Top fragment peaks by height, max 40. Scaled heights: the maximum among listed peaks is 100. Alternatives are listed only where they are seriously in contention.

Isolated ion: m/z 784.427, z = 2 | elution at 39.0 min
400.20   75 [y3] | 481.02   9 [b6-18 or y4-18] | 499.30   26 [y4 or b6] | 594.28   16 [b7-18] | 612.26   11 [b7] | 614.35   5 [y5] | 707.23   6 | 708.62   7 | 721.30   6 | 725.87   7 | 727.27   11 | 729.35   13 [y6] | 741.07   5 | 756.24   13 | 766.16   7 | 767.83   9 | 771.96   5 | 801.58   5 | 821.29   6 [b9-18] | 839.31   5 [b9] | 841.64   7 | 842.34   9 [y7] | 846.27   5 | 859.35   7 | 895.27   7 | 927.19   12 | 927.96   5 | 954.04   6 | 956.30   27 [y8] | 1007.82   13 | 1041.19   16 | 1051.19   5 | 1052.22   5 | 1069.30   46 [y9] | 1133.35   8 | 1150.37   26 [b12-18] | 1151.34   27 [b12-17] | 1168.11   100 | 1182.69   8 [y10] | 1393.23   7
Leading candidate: AGSGLLLNLDDVPQR - near certain, 99%
Explained intensity: 52%
Bonds covered: 7 of 14
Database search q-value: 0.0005
From protein: Phosphoribosylformylglycinamidine synthase subunit PurL (purL, A0A2T5IIH5)
Position in protein: 292-306
Species: Trichococcus patagoniensis
Measured neutral mass: 1566.839 Da
Order taken from the database: A1-L5, D11-V12, P13-R15

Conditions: The sample under study is from Trichococcus patagoniensis. Conditions of this sample: strain: DSM 18806T; material: cells; treatment: growth at 30 °C; extract: French press lysate, in-gel tryptic digest; fraction: gel slice a. Digestion was done with trypsin. The peptide ions were fragmented by CID; the mass spectrometer was LTQ Orbitrap. Fragment m/z values are accurate only to about 0.5.